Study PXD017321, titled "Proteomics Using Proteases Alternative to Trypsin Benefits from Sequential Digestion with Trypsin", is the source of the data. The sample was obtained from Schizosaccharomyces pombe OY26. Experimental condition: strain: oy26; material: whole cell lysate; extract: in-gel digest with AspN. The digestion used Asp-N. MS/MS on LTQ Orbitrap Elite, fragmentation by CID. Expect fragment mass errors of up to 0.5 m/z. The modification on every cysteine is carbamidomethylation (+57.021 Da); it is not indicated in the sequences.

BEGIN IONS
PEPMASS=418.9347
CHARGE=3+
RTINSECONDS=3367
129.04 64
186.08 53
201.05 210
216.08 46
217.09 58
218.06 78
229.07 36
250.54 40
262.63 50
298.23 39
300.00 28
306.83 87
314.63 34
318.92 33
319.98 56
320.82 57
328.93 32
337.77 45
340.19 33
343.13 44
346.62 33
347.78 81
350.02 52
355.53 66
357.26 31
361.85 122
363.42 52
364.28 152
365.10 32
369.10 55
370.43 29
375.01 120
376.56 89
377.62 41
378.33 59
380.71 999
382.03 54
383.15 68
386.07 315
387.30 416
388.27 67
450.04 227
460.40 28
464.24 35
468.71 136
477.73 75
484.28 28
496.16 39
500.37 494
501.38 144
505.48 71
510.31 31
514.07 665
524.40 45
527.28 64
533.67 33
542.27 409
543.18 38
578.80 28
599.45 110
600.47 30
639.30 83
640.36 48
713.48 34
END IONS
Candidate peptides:
1. DLKGKNVLIRV (99%)
Modified residues: none; Elemental formula: C56H103N17O15; Monoisotopic mass: 1253.7820 Da; Explained intensity: 56%; Bond coverage: 7 of 10; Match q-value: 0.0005; Measured neutral mass: 1253.782 Da
Ion assignments: 201.05 a2 | 229.07 b2 | 380.71 y10³⁺ | 387.30 y3 | 388.27 y3 M+1 | 450.04 y8²⁺ | 500.37 y4 | 501.38 y4 M+1 | 514.07 y9²⁺ | 542.27 b5 | 543.18 b5 M+1 | 599.45 y5 | 600.47 y5 M+1 | 713.48 y6